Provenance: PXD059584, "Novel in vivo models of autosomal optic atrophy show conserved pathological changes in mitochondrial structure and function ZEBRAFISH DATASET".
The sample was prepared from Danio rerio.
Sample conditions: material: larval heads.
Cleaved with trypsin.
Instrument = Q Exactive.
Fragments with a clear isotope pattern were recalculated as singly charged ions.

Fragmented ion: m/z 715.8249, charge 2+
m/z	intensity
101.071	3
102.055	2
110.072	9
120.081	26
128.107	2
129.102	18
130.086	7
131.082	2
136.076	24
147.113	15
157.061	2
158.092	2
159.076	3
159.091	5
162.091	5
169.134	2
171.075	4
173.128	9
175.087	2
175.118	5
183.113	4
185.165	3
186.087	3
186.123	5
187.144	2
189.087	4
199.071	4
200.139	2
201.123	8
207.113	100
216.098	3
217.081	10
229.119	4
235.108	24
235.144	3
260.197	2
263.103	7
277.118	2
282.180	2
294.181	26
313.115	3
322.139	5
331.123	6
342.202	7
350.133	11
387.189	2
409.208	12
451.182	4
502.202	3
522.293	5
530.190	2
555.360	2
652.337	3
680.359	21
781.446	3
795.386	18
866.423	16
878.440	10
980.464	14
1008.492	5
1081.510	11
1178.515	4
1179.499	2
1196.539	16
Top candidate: SFDTNADGTLDFK (0.99)
Mass error: -0.6 ppm; Bond coverage: 10 of 12; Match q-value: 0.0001; Source protein: Recoverin a (rcvrna, Q4V8S2); Position in protein: 72-84; Residues the ladder does not order: S1-F2, G8-T9
Explained peaks:
* 120.081 = immonium F
* 129.102 = y1-18
* 130.086 = y1-17
* 131.082 = internal-GT-28
* 147.113 = y1
* 158.092 = internal-NA-28
* 159.076 = internal-GT
* 186.087 = internal-NA
* 189.087 = internal-DT-28
* 199.071 = internal-DT-18
* 201.123 = internal-LD-28
* 207.113 = a2
* 216.098 = internal-TN
* 217.081 = internal-DT
* 229.119 = internal-LD
* 235.108 = b2
* 263.103 = internal-FD
* 294.181 = y2
* 313.115 = internal-DTN-18
* 322.139 = a3
* 331.123 = internal-DTN
* 350.133 = b3
* 387.189 = internal-DGTL
* 409.208 = y3
* 451.182 = b4
* 522.293 = y4
* 680.359 = y6
* 795.386 = y7
* 866.423 = y8
* 980.464 = y9
* 1081.510 = y10
* 1196.539 = y11